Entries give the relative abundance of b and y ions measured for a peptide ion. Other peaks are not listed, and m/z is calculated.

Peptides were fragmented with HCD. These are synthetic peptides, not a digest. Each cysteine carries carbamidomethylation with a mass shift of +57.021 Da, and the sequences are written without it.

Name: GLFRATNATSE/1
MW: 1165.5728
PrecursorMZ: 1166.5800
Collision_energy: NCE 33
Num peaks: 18
171.113 9 b2
235.092 9 y2
318.181 21 b3
336.140 9 y3
407.177 4 y4
474.282 100 b4
521.220 4 y5
545.319 21 b5
622.268 7 y6
646.367 11 b6
693.305 6 y7
760.410 33 b7
831.447 16 b8
849.406 16 y8
932.495 10 b9
996.474 11 y9
1019.527 36 b10
1109.559 5 y10

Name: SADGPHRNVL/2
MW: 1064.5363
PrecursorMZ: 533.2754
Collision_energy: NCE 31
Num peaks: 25
132.102 4 y1
159.076 31 b2
231.170 4 y2
274.103 14 b3
319.690 10 y5²⁺
331.125 6 b4
345.213 1 y3
361.172 7 b7²⁺
368.217 23 y6²⁺
396.727 100 y7²⁺
418.194 87 b8²⁺
428.178 1 b5
454.241 81 y8²⁺
467.728 76 b9²⁺
489.759 15 y9²⁺
501.314 26 y4
565.237 8 b6
638.373 13 y5
721.338 5 b7
735.426 22 y6
792.448 29 y7
835.381 11 b8
907.474 22 y8
934.449 2 b9
978.512 1 y9

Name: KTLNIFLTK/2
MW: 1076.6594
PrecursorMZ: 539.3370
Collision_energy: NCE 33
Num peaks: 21
147.113 64 y1
229.142 1 b4²⁺
230.150 39 b2
248.160 97 y2
285.684 1 b5²⁺
343.234 11 b3
359.218 3 b6²⁺
361.245 47 y3
424.766 1 y7²⁺
457.277 9 b4
466.284 3 b8²⁺
475.289 3 y8²⁺
508.313 64 y4
570.361 35 b5
621.397 24 y5
717.429 32 b6
735.440 44 y6
830.513 25 b7
848.524 75 y7
931.561 22 b8
949.572 100 y8

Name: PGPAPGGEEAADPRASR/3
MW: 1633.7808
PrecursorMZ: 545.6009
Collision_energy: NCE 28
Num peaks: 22
155.081 4 b2
175.119 1 y1
252.134 3 b3
293.675 100 y5²⁺
323.171 11 b4
333.188 1 y3
420.224 1 b5
422.225 1 y8²⁺
477.246 1 b6
486.746 1 y9²⁺
534.267 1 b7
579.779 1 y11²⁺
586.342 8 y5
608.289 2 y12²⁺
656.816 43 y13²⁺
663.310 1 b8
692.334 4 y14²⁺
740.861 6 y15²⁺
769.371 9 y16²⁺
792.352 1 b9
863.389 1 b10
1049.453 19 b12

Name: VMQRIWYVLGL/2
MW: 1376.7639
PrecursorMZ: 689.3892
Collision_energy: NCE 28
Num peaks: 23
132.102 15 y1
189.123 39 y2
231.116 3 b2
302.207 31 y3
359.175 1 b3
401.276 4 y4
407.723 7 b6²⁺
489.255 34 b7²⁺
515.276 8 b4
538.789 13 b8²⁺
564.339 3 y5
595.331 2 b9²⁺
623.842 2 b10²⁺
628.360 10 b5
750.419 1 y6
814.439 28 b6
977.503 64 b7
1019.604 2 y8
1076.571 100 b8
1147.662 7 y9
1189.655 24 b9
1246.677 9 b10
1278.703 1 y10

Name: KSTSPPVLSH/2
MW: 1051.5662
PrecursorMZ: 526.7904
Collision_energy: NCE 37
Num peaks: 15
156.077 100 y1
216.134 5 b2
243.109 28 y2
325.187 4 y6²⁺
356.193 12 y3
404.214 2 b4
501.267 3 b5
552.314 10 y5
649.367 42 y6
697.388 6 b7
736.399 5 y7
810.472 2 b8
837.446 4 y8
897.504 2 b9
924.479 7 y9

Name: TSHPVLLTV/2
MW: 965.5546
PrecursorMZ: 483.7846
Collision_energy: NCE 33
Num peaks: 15
110.071 24 immonium H
118.086 54 y1
189.087 2 b2
219.134 90 y2
261.637 2 b5²⁺
318.179 2 b6²⁺
326.146 66 b3
332.218 1 y3
374.721 2 b7²⁺
423.199 8 b4
425.245 2 b8²⁺
522.267 53 b5
635.351 100 b6
748.435 42 b7
849.483 5 b8

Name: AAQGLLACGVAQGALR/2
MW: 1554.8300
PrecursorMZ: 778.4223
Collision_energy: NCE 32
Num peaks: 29
143.081 5 b2
175.119 9 y1
271.140 6 b3
288.203 4 y2
328.162 19 b4
359.240 2 y3
416.262 12 y4
441.246 16 b5
501.761 1 y10²⁺
544.320 9 y5
554.330 7 b6
558.303 1 y11²⁺
615.357 24 y6
625.367 3 b7
643.356 1 y13²⁺
707.385 1 y14²⁺
714.426 7 y7
771.447 36 y8
785.397 1 b8
842.419 1 b9
931.478 66 y9
941.487 2 b10
1002.515 100 y10
1012.524 1 b11
1115.599 71 y11
1197.604 1 b13
1228.683 9 y12
1285.704 25 y13
1413.763 1 y14